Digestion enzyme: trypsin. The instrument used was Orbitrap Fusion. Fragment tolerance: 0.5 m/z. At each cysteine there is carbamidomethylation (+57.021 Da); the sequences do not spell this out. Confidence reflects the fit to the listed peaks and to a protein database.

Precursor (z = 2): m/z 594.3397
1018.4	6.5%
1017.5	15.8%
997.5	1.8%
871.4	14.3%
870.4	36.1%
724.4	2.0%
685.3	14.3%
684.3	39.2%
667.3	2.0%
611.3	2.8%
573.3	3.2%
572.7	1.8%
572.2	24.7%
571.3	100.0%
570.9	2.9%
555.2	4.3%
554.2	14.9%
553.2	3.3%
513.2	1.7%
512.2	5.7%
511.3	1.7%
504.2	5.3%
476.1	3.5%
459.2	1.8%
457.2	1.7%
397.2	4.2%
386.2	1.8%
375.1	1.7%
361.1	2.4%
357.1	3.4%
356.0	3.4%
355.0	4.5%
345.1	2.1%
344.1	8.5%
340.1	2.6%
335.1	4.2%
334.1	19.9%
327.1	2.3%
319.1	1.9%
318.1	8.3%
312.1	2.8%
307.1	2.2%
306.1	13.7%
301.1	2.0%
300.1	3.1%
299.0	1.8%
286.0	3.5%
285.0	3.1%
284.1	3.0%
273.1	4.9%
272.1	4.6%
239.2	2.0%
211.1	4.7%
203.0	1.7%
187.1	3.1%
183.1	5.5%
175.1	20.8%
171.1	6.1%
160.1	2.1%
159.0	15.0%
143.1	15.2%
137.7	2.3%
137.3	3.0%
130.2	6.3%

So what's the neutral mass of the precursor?
M = (m/z − 1.00728) × 2 = 1186.665 Da.

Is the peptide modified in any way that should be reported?
No modification to report.

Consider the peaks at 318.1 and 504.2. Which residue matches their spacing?
Peak-to-peak difference 186.1; matches tryptophan (W), residue mass 186.1.

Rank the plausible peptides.
GIFWIPLWR, 0.99

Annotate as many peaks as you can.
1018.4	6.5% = y7 isotope
1017.5	15.8% = y7
997.5	1.8% = n/a
871.4	14.3% = y6 isotope
870.4	36.1% = y6
724.4	2.0% = n/a
685.3	14.3% = y5 isotope
684.3	39.2% = y5
667.3	2.0% = y5-17
611.3	2.8% = n/a
573.3	3.2% = n/a
572.7	1.8% = n/a
572.2	24.7% = y4 isotope
571.3	100.0% = y4
570.9	2.9% = n/a
555.2	4.3% = y4-17 isotope
554.2	14.9% = y4-17
553.2	3.3% = y4-18
513.2	1.7% = n/a
512.2	5.7% = n/a
511.3	1.7% = n/a
504.2	5.3% = b4
476.1	3.5% = n/a
459.2	1.8% = n/a
457.2	1.7% = n/a
397.2	4.2% = n/a
386.2	1.8% = n/a
375.1	1.7% = n/a
361.1	2.4% = y2
357.1	3.4% = n/a
356.0	3.4% = n/a
355.0	4.5% = n/a
345.1	2.1% = n/a
344.1	8.5% = y2-17
340.1	2.6% = n/a
335.1	4.2% = n/a
334.1	19.9% = n/a
327.1	2.3% = n/a
319.1	1.9% = n/a
318.1	8.3% = b3
312.1	2.8% = n/a
307.1	2.2% = n/a
306.1	13.7% = n/a
301.1	2.0% = n/a
300.1	3.1% = b3-18
299.0	1.8% = n/a
286.0	3.5% = n/a
285.0	3.1% = n/a
284.1	3.0% = n/a
273.1	4.9% = n/a
272.1	4.6% = n/a
239.2	2.0% = n/a
211.1	4.7% = n/a
203.0	1.7% = n/a
187.1	3.1% = n/a
183.1	5.5% = n/a
175.1	20.8% = y1
171.1	6.1% = b2
160.1	2.1% = n/a
159.0	15.0% = immonium W
143.1	15.2% = a2
137.7	2.3% = n/a
137.3	3.0% = n/a
130.2	6.3% = n/a

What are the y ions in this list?
y1, y2, y4, y5, y6 and y7.

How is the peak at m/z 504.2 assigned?
For m/z 504.2, the assignment is b4: the first 4 residues (GIFW), charge 1+.

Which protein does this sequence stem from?
Photosystem antenna protein-like (Tery_2483, Q111Y3), residues 22 to 30.